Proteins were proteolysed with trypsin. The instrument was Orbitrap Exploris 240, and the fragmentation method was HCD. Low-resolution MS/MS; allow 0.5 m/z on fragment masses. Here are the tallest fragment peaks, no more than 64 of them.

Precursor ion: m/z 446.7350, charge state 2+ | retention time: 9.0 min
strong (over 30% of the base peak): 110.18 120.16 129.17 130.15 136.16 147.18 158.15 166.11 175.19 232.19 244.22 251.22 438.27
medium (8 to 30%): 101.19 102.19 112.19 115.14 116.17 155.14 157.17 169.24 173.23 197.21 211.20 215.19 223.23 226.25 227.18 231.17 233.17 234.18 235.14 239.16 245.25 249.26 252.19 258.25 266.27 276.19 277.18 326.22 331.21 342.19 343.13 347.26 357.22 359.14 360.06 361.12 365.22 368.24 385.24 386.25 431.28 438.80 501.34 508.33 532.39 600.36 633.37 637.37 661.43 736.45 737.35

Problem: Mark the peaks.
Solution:
* 175.19 = y1 +R
* 232.19 = y2 +G
* 361.12 = y3 +E
* 508.33 = y4 +F
* 637.37 = y5 +E
* 736.45 = y6 +V
* 385.24 = b3 +RVE
* 532.39 = b4 +F
* 661.43 = b5 +E
* 157.17 = y1-H2O
* 158.15 = y1-NH3
* 215.19 = y2-NH3
* 239.16 = b2-NH3
* 368.24 = b3-NH3
* 129.17 = a1
* 357.22 = a3
* 120.16 = immonium F
* 737.35 = y6+i

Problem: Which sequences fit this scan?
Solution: RVEFEGR (near certain, 99%)

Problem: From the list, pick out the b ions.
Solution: b3, b4 and b5.

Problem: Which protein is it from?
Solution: Heat shock 70 kDa protein 4 isoform X1 (LOC408706, A0A7M7R918), residues 719 to 725; number of other genes with the same peptide: 1.

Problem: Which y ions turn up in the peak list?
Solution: y1, y2, y3, y4, y5 and y6.